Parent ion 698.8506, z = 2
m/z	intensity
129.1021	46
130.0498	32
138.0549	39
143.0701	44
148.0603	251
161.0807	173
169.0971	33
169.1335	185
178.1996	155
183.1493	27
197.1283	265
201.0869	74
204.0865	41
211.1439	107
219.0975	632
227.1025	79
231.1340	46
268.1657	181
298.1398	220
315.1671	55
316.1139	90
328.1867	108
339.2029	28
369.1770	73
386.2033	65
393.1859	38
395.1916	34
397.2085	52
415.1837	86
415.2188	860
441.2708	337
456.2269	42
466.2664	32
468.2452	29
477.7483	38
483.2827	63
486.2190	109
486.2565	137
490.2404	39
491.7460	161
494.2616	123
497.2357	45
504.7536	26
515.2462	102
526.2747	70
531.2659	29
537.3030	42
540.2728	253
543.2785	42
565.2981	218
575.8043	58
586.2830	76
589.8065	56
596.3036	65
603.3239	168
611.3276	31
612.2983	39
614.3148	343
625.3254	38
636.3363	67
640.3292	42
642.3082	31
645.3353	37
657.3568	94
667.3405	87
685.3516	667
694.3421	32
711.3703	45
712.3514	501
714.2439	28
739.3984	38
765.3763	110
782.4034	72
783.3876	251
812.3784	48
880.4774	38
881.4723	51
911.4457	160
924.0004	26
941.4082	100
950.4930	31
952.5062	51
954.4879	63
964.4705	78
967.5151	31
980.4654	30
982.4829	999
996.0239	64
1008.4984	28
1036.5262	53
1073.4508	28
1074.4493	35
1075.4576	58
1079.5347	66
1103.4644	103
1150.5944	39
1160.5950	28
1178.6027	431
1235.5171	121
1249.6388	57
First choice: AKDAEVAPEAPVAE
Certainty: 0.99
Not ruled out: none found
Modifications: none
Formula: C60H97N15O23
Precursor mass error: -1.1 ppm
Cleavages seen: 11 of 13
Residues whose order the peaks leave open: A1-D3
Fragment assignments:
y1-H2O	130.0498
y1	148.0603
internal-AP	169.0971
internal-PV-CO	169.1335
internal-PV	197.1283
y2-H2O	201.0869
y2	219.0975
internal-PE	227.1025
internal-VAP	268.1657
b3-NH3	298.1398
b3	315.1671
internal-DAE	316.1139
internal-APVA	339.2029
b4-NH3	369.1770
b4	386.2033
internal-PEAP	395.1916
y4-H2O	397.2085
internal-DAEV	415.1837
y4	415.2188
b9^2+	456.2269
y5-H2O	468.2452
y5	486.2565
b10^2+	491.7460
internal-PEAPV	494.2616
b5-H2O	497.2357
b5	515.2462
b11-H2O^2+	531.2659
b11^2+	540.2728
internal-PEAPVA	565.2981
b12^2+	589.8065
b6-H2O	596.3036
b6	614.3148
b13^2+	625.3254
a7	657.3568
b7-H2O	667.3405
b7	685.3516
y7-H2O	694.3421
y7	712.3514
b8-NH3	765.3763
b8	782.4034
y8	783.3876
b9	911.4457
a10	954.4879
b10-H2O	964.4705
b10	982.4829
b11	1079.5347
b12-H2O	1160.5950
b12	1178.6027
b13	1249.6388

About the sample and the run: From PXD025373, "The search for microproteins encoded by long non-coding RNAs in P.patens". The biological material was derived from Physcomitrium patens. Peptidomic mass spectrometry of the moss Physcomitrella patens was used to validate translation of small open reading frames predicted in long non-coding RNAs. Sample conditions: material: gametophore; extract: endogenous peptides. No protease step here; the peptides were measured undigested. Run on Q Exactive HF, fragmented with HCD.